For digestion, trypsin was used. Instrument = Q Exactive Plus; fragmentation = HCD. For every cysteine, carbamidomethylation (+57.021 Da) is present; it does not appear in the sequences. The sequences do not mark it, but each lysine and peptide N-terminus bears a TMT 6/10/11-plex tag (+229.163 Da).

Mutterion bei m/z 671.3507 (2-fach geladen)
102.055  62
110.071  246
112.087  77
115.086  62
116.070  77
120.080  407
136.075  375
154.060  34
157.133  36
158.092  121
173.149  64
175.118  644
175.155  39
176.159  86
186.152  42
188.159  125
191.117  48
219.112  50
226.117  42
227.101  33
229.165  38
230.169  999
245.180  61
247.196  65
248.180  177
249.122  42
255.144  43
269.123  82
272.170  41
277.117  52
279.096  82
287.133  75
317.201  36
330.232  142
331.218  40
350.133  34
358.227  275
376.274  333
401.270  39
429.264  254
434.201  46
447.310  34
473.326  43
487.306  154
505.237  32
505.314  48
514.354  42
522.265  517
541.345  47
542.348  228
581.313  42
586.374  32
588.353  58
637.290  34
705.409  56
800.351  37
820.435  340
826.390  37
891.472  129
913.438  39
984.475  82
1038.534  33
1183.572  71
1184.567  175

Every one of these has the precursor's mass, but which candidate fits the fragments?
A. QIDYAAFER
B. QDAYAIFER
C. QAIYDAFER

C, sequence QAIYDAFER. b and y ion matches: 7 for A, 5 for B and 13 for C.

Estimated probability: 0.99
Labelled peaks: 175.12 is y1+; 522.27 is y4+; 637.29 is y5+; 800.35 is y6+; 913.44 is y7+; 984.48 is y8+; 358.23 is b1+; 429.26 is b2+; 542.35 is b3+; 705.41 is b4+; 820.44 is b5+; 891.47 is b6+; 1038.53 is b7+; 158.09 is y1-NH3+; 287.13 is y2-NH3+; 434.20 is y3-NH3+; 505.24 is y4-NH3+; 330.23 is a1+; 401.27 is a2+; 514.35 is a3+; 191.12 is AF-CO internal; 219.11 is AF internal; 249.12 is FE-CO internal; 277.12 is FE internal; 279.10 is YD internal; 350.13 is YDA internal; 102.06 is imm(E); 112.09 is imm(R-NH3); 120.08 is imm(F); 136.08 is imm(Y); 230.17 is intact tag